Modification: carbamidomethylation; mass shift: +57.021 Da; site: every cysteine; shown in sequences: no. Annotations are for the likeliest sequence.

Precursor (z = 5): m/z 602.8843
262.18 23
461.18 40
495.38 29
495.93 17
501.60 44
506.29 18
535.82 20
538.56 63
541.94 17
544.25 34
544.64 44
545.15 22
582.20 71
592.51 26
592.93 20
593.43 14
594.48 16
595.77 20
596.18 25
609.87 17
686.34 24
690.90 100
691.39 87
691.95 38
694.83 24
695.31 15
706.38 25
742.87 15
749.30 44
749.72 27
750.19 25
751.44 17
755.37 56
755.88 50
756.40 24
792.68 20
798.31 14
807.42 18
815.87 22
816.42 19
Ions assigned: 262.18 [y2+ +SR], 506.29 [y4+ +ED], 706.38 [y6+ +SI], 690.90 [y11++], 755.37 [y12++ +E], 541.94 [y13+++ +L], 694.83 [b12++], 501.60 [b13+++ +L], 815.87 [b14++ +E], 544.64 [b14+++], 798.31 [b20+++], 535.82 [y9++ or y13-H2O+++]
Rank 1: QTSEEKPKDSEELEYFNHISIEDSR - 90%
Modified residues: none | Molecular formula: C128H196N34O50 | Theoretical neutral mass: 3009.3840 Da | Share of listed intensity explained: 33% | Species: Homo sapiens | Stretches of unproven order: Q1-E12, Y15-I19, E22-D23, S24-R25

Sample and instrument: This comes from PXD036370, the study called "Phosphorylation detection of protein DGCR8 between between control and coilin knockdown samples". The sample derives from Homo sapiens. Sample details: material: DGCR8 protein gel band; genotype: control; extract: in-gel tryptic digest. Digestion protease: trypsin. For these measurements the instrument was Orbitrap Fusion and fragmentation was done by CID. Fragment m/z values are accurate only to about 0.5.